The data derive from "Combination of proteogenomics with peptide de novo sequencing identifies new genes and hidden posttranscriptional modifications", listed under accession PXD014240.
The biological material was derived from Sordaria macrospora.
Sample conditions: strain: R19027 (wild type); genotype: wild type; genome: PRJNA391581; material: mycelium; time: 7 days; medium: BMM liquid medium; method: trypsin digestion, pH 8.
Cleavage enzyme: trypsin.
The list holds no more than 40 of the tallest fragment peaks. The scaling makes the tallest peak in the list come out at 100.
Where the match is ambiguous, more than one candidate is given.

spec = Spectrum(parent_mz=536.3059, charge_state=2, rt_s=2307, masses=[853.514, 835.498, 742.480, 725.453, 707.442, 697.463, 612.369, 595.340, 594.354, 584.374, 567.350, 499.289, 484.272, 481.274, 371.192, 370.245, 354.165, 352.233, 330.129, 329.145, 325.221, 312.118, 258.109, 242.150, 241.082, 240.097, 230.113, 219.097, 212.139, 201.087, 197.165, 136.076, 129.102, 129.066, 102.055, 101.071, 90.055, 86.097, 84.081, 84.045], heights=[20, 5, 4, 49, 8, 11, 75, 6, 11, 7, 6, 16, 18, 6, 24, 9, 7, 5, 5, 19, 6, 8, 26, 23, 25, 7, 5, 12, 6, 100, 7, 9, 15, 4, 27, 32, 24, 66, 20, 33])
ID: KIQELLQEA
Confidence: confident
PTMs: none
Calculated mass: 1070.5972 Da
Share of listed intensity explained: 85%
Species: Sordaria macrospora
Precursor neutral mass: 1070.597 Da
Specificity: one end was not made by the enzyme
Order not fixed by the main ion series: K1-Q3
Fragment matches: imm(E-H2O) at 84.045 | imm(K-NH3) at 84.081 | imm(L/I) at 86.097 | y1 at 90.055 | imm(Q) at 101.071 | imm(E) at 102.055 | y2-H2O at 201.087 | y2 at 219.097 | int QE-CO at 230.113 | int QE-H2O at 240.097 | int IQ at 242.150 | int QE at 258.109 | y3-H2O at 329.145 | y3-NH3 at 330.129 | b3-H2O at 352.233 | b3 at 370.245 | int IQE at 371.192 | b4-H2O at 481.274 | b4 at 499.289 | a5 at 584.374 | b5-H2O at 594.354 | b5-NH3 at 595.340 | b5 at 612.369 | a6 at 697.463 | b6-H2O at 707.442 | b6 at 725.453 | b7-H2O at 835.498 | b7 at 853.514